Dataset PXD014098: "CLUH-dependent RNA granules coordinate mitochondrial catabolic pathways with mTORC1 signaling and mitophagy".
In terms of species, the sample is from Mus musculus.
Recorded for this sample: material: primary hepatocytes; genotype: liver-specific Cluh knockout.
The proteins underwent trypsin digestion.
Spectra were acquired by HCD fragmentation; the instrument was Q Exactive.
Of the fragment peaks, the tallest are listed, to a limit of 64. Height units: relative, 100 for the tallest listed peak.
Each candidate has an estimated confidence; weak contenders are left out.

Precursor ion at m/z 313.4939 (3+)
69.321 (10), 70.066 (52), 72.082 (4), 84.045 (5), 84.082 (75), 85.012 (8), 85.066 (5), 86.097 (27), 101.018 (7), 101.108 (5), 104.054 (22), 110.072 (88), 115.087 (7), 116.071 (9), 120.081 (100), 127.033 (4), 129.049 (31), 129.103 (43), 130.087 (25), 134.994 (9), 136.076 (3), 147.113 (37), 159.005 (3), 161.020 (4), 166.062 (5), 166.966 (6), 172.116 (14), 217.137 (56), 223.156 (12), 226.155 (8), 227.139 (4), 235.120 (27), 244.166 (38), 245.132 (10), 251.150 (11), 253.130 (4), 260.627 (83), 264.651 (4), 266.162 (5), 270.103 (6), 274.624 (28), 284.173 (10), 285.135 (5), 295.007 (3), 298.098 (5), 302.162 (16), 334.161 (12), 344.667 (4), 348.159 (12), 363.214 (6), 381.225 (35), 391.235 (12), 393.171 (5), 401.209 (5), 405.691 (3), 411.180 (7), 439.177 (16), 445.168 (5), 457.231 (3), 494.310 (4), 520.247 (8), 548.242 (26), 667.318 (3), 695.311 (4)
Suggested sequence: HIC(+57.02)HFPK [99%]
Modifications: carbamidomethylation on C3; Elemental formula: C43H63N13O9S; Cleavages seen: 6 of 6; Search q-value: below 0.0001; Protein's organism: Mus musculus; Neutral mass: 937.460 Da; Stretches of unproven order: none
Fragment assignments: 147.113: y1, 244.166: y2, 391.235: y3, 264.651: y4²⁺, 344.667: y5²⁺, 401.209: y6²⁺, 251.150: b2, 411.180: b3, 548.242: b4, 274.624: b4²⁺, 695.311: b5, 348.159: b5²⁺, 129.103: y1-H2O, 130.087: y1-NH3, 226.155: y2-H2O, 227.139: y2-NH3, 393.171: b3-H2O, 223.156: a2, 520.247: a4, 667.318: a5, 270.103: int. C(+57.02)H-CO, 285.135: int. HF, 298.098: int. C(+57.02)H, 445.168: int. C(+57.02)HF, 70.066: immonium P, 84.082: immonium K-NH3, 86.097: immonium L/I, 101.108: immonium K, 110.072: immonium H, 120.081: immonium F